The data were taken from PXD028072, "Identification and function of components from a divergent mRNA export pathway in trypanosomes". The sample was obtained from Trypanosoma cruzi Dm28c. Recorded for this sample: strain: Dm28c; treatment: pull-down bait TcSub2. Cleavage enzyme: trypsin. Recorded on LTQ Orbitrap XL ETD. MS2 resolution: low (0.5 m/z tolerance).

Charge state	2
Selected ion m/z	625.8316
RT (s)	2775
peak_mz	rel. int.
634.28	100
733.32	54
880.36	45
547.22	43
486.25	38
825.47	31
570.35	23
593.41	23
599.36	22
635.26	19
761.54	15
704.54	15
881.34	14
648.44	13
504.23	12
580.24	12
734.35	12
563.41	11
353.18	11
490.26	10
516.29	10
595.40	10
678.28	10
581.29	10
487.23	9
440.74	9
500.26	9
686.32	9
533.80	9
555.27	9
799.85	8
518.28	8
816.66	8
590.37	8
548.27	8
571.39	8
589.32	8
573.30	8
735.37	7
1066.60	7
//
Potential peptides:
  AISVFVSPM(+15.99)QR (99%)
Modifications: oxidation on M9
Elemental formula: C55H91N15O16S
Monoisotopic mass: 1249.6489 Da
Explained intensity: 58%
Cleavages seen: 6 of 10
Protein match: Mitochondrial RNA binding complex 1 subunit (TCDM_03925, V5BHU4)
Protein's organism: Trypanosoma cruzi
Ion assignments: 353.18 b4-H2O, 440.74 y7++, 490.26 y8++ or a5, 500.26 b5-H2O, 518.28 b5, 533.80 y9++, 547.22 y4, 548.27 y4 M+1, 589.32 a6, 590.37 y10++, 599.36 b6-H2O, 634.28 y5, 635.26 y5 M+1, 686.32 b7-H2O, 733.32 y6, 734.35 y6 M+1, 880.36 y7, 881.34 y7 M+1, 1066.60 y9